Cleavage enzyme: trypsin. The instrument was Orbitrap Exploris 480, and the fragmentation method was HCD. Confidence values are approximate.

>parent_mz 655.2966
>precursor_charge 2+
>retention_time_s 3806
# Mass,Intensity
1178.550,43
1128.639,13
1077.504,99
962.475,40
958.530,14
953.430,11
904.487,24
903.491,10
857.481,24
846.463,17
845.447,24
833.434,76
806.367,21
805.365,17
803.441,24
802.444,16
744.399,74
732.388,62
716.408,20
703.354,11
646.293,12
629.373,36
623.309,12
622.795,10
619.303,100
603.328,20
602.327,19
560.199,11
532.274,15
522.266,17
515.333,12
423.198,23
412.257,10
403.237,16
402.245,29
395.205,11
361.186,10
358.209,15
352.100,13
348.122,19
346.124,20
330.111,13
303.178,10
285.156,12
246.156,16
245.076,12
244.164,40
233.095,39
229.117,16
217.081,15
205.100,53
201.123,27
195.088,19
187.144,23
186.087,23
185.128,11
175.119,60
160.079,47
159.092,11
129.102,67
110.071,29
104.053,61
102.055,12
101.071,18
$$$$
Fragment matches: 175.119: y1 +R, 532.274: y4 +EID, 619.303: y5 +S, 732.388: y6 +I, 833.434: y7 +T, 962.475: y8 +E, 1077.504: y9 +D, 1178.550: y10 +T, 233.095: b2 +MT, 348.122: b3 +D, 330.111: b3-18, 560.199: b5-18, 205.100: a2, 646.293: precursor-18^2, 201.123: internal IS, 217.081: internal TD, 245.076: internal DE, 346.124: internal TDE, 102.055: imm. E, 104.053: imm. M
Ranking:
1. MTDETISEIDR - 0.90
PTMs: none; Error: -6.2 ppm; Share of listed intensity explained: 46%; Backbone bonds with an ion: 8 of 10; Precursor neutral mass: 1308.579 Da; Stretches of unproven order: E8-D10
Probably mixed in: VEGHVSSTKPLSHQGTLIDNIQVR, charge 4, m/z 654.60; its peaks: 229.117: b2, 402.245: y3, 423.198: b4, 515.333: y4, 522.266: b5, 629.373: y5, 744.399: y6, 857.481: y7, 1128.639: y10